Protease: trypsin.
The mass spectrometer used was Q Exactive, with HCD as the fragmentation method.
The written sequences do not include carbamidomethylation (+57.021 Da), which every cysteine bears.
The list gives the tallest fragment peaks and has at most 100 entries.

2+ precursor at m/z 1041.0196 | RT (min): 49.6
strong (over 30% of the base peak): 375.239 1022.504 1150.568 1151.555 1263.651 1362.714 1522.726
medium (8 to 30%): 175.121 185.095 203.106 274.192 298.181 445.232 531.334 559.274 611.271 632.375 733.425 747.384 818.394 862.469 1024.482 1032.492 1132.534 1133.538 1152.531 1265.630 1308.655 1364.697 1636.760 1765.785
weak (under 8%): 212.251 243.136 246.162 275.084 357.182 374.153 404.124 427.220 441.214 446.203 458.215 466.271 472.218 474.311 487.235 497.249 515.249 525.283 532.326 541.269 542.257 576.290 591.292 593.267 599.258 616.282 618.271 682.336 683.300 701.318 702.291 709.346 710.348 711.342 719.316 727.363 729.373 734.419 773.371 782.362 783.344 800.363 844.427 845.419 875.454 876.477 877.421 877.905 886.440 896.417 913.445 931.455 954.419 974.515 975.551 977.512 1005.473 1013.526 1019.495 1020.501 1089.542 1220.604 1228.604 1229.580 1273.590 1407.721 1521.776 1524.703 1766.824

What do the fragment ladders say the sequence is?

Since the precursor at m/z 1041.0196 has charge 2+, its neutral mass is 2080.025 Da.

y series (read from the C-terminus; start 19.018, water plus a proton):
y1 175.121: +156.103 = R
y2 274.192: +99.071 = V
y3 375.239: +101.047 = T
y4 474.311: +99.072 = V
y5 531.334: +57.023 = G
y6 632.375: +101.041 = T
y7 733.425: +101.050 = T
y8 862.469: +129.044 = E
y9 1022.504: +160.035 = C(+57.02)
y10 1150.568: +128.064 = Q
y11 1263.651: +113.083 = L/I
y12 1362.714: +99.063 = V
y13 1522.726: +160.012 = C(+57.02)
y14 1636.760: +114.034 = N
Taking the last y ion from MH+ leaves 444.27 = an open gap

Starting from a proton (1.007), the b series reads from the N-terminus:
b2 203.106: +202.099 = perhaps T + T
b4 445.232: +242.126 = a gap that could be E + L/I, or K + N
b5 559.274: +114.042 = N
b6 719.316: +160.042 = C(+57.02)
b7 818.394: +99.078 = V

Reading, N- to C-terminus: <gap 202.099><gap 242.126>NCVLQCETTGVTVR (unresolved stretches are given as masses). L = Leu or Ile.

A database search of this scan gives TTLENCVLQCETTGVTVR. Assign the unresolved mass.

202.099 = TT (calculated 202.095)
242.126 = LE (calculated 242.127)
Calculated mass 2079.993 Da; observed 2080.025 Da.

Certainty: 0.99
Marked peaks: y1 = 175.121; y2 = 274.192; y3 = 375.239; y4 = 474.311; y5 = 531.334; y6 = 632.375; y7 = 733.425; y8 = 862.469; y9 = 1022.504; y10 = 1150.568; y11 = 1263.651; y12 = 1362.714; y13 = 1522.726; y14 = 1636.760; b2 = 203.106; b4 = 445.232; b5 = 559.274; b6 = 719.316; b7 = 818.394; b8 = 931.455; y8-17 = 845.419; y9-17 = 1005.473; y10-18 = 1132.534; y10-17 = 1133.538; b2-18 = 185.095; b3-18 = 298.181; b4-18 = 427.220; b5-18 = 541.269; b5-17 = 542.257; b6-17 = 702.291; b7-18 = 800.363; b8-18 = 913.445; precursor-17^2+ = 1032.492; int. LE = 243.136; int. NC = 275.084; int. LEN = 357.182; int. NCV = 374.153; int. NCVL = 487.235